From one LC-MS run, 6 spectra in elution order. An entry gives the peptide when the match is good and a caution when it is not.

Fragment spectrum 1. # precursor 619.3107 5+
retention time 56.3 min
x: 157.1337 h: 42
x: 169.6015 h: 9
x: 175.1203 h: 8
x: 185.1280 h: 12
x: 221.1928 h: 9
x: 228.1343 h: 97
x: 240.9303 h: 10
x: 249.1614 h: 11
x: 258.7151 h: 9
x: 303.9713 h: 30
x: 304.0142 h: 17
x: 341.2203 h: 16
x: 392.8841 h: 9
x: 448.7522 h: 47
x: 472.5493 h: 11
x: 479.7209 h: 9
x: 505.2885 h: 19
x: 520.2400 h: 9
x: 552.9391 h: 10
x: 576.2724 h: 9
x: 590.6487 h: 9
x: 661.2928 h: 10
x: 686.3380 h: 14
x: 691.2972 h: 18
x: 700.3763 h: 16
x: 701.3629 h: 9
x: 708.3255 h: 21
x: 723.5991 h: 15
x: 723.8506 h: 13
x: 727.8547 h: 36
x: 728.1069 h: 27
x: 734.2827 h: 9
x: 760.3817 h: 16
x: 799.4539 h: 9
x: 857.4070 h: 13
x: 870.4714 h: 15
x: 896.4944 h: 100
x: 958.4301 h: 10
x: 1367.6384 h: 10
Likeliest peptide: ALSDHHVYLEGTLLKPNM[+15.9949]VTAGHSC[+57.0215]PTK 90%
Chemical formula: C134H214N38O42S2 | Calculated monoisotopic mass: 3091.5219 Da | Precursor error: -1.6 ppm | Explained intensity: 23% | Backbone bonds with an ion: 9 of 27 | Protein match: Fructose-bisphosphate aldolase C-B (aldocb, Q8JH70) | Residues: 216-243 | Neutral mass: 3091.517 Da | Residues the ladder does not order: A1-L2, S3-H6, Y8-L9, E10-T12, L14-K15, P16-V19, A21-K28
What each peak is: 857.41: y(8); 958.43: y(9); 479.72: y(9)++; 708.33: y(13)++; 472.55: y(13)+++; 552.94: y(15)+++; 590.65: y(16)+++; 686.34: y(19)+++; 185.13: b(2); 661.29: b(6); 760.38: b(7); 157.13: a(2)

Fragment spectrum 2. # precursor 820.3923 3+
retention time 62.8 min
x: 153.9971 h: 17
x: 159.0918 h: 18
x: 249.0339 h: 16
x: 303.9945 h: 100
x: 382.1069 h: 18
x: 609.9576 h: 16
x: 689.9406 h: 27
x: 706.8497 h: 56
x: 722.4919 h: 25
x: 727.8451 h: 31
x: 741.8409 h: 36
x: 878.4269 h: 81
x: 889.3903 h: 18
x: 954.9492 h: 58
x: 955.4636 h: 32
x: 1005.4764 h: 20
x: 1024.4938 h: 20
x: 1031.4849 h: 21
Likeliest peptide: GAWVHPEIDNPEHVPDDQIYK 60% or none of these 40%
Neutral mass: 2458.155 Da
What each peak is: 878.43: y(7); 727.85: y(12)++; 954.95: y(16)++; 1005.48: b(9); 741.84: b(13)++; 159.09: Imm-W

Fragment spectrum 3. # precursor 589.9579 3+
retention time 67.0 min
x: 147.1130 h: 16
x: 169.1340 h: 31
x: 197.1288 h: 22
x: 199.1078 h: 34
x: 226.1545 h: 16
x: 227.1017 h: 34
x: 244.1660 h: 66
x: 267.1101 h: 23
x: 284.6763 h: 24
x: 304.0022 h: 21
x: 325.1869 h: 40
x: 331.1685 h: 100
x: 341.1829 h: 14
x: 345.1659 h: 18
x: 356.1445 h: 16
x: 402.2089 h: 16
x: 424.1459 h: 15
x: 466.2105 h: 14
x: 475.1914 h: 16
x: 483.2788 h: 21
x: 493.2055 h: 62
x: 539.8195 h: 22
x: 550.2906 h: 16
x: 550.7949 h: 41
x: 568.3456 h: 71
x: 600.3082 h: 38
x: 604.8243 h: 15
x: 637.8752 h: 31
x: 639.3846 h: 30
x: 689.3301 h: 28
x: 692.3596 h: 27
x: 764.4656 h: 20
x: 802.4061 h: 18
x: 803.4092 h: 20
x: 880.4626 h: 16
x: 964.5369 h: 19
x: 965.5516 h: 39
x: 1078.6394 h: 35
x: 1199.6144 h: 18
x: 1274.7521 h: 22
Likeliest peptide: MDENQFVLVTSTNAAK 60% or none of these 40%
Neutral mass: 1766.852 Da
What each peak is: 147.11: y(1); 692.36: y(7)

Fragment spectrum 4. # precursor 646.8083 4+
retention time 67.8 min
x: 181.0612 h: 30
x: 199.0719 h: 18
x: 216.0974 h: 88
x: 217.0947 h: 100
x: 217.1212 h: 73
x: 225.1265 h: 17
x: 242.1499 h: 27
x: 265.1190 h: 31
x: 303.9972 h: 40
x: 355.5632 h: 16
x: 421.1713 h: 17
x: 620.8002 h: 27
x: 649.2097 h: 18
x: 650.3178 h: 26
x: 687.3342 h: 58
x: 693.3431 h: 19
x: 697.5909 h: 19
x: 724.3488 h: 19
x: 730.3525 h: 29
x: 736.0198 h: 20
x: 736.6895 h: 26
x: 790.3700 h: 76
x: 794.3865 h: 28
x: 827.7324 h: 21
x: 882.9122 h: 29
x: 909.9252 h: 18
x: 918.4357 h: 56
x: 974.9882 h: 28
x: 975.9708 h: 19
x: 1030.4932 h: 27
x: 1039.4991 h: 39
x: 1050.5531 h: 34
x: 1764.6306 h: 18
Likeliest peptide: SQYEQLAEQNRKDAEAWFNEK 90%
Chemical formula: C112H166N32O39 | Calculated monoisotopic mass: 2583.1990 Da | Precursor error: +2.0 ppm | Explained intensity: 39% | Backbone bonds with an ion: 6 of 20 | Protein match: Keratin, type I cytoskeletal 10 (KRT10, P13645) | Residues: 323-343 | Neutral mass: 2583.204 Da | Residues the ladder does not order: S1-Q2, E4-Q5, E8-E15, A16-K21
What each peak is: 794.39: y(6); 882.91: y(14)++; 918.44: y(15)++; 974.99: y(16)++; 650.32: y(16)+++; 736.02: y(18)+++; 790.37: y(19)+++; 216.10: b(2); 909.93: y(15)-NH3++; 1030.49: y(17)-NH3++; 199.07: b(2)-NH3; 421.17: internal QYE

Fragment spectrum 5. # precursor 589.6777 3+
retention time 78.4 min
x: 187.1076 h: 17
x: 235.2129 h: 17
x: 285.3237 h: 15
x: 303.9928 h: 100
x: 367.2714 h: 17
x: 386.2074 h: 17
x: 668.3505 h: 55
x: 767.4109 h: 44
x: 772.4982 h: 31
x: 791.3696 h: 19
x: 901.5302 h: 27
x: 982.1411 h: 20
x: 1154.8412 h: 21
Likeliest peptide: HVVFGQVVEGLDVIKK 90%
Chemical formula: C82H135N21O22 | Calculated monoisotopic mass: 1766.0091 Da | Precursor error: +1.3 ppm | Explained intensity: 39% | Backbone bonds with an ion: 4 of 15 | Protein match: Peptidyl-prolyl cis-trans isomerase (ppiaa, A0A8M1PHT1) | Residues: 126-141 | Neutral mass: 1766.011 Da | Residues the ladder does not order: H1-Q6, G10-K16
What each peak is: 772.50: y(7); 901.53: y(8); 668.35: b(6); 767.41: b(7)

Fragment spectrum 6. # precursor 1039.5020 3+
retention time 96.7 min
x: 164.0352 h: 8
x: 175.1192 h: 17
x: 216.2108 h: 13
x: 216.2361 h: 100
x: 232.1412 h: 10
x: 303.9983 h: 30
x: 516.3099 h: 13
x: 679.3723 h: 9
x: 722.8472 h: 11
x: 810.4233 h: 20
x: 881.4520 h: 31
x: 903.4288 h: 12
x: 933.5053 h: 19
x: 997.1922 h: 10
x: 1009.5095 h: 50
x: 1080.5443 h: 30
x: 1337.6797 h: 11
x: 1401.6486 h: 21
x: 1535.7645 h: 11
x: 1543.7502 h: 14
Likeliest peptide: ESQFGYVHGVSGPVVTASSM[+15.9949]AGAAMYELVR 90%
Chemical formula: C136H210N36O44S2 | Calculated monoisotopic mass: 3115.4743 Da | Precursor error: +3.2 ppm | Explained intensity: 49% | Backbone bonds with an ion: 10 of 29 | Protein match: H(+)-transporting two-sector ATPase (atp6v1aa, Q7SY46) | Residues: 15-44 | Neutral mass: 3115.484 Da | Residues the ladder does not order: E1-V14, T16-A17, S18-M20, G22-A23, E27-V29
What each peak is: 175.12: y(1); 516.31: y(4); 679.37: y(5); 810.42: y(6); 881.45: y(7); 1009.51: y(9); 1080.54: y(10); 1401.65: y(13); 722.85: b(14)++; 1543.75: b(15)

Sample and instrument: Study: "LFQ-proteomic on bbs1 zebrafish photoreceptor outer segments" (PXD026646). The material is from Danio rerio. Sample details: material: photoreceptor outer segments (retina); genotype: bbs1 knockout; time: adult, 5 months; extract: sucrose gradient enriched outer segments. Enzymatic digestion was performed using trypsin. Instrument = Q Exactive HF; fragmentation = HCD.